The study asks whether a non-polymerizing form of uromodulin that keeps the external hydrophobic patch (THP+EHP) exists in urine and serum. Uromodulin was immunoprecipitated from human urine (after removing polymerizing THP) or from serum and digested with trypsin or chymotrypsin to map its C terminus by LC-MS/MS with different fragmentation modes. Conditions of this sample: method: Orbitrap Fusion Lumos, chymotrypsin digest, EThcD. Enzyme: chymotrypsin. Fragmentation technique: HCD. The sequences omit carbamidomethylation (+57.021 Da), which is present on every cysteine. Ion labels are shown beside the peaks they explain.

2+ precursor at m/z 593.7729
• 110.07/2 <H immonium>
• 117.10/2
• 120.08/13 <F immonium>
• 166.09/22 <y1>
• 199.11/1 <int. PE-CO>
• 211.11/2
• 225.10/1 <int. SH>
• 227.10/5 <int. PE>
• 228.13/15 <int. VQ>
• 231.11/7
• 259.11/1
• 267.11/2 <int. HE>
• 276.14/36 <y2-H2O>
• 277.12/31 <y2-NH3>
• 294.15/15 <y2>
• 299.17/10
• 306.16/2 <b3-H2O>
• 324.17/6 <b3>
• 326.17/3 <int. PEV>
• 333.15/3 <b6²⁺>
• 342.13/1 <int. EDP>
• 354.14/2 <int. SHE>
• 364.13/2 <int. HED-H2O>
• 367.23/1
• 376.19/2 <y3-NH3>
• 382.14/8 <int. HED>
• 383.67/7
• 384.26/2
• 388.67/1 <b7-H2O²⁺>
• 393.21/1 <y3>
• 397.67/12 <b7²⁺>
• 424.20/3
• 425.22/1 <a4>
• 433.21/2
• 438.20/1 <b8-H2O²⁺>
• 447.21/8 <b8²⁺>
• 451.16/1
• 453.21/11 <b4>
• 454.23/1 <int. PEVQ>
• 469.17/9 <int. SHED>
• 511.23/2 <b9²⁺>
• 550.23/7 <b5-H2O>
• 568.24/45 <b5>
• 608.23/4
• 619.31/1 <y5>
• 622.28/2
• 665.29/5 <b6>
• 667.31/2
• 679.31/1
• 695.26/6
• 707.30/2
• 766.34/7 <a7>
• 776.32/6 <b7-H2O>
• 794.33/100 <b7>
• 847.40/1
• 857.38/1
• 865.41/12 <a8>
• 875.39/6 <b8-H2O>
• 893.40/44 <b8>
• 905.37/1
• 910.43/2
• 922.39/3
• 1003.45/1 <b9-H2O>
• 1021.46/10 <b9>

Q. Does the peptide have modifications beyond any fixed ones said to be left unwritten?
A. No reportable modification.

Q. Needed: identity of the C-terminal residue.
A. Phenylalanine (F)

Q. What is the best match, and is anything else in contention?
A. VSHEDPEVQF
P(correct): 99%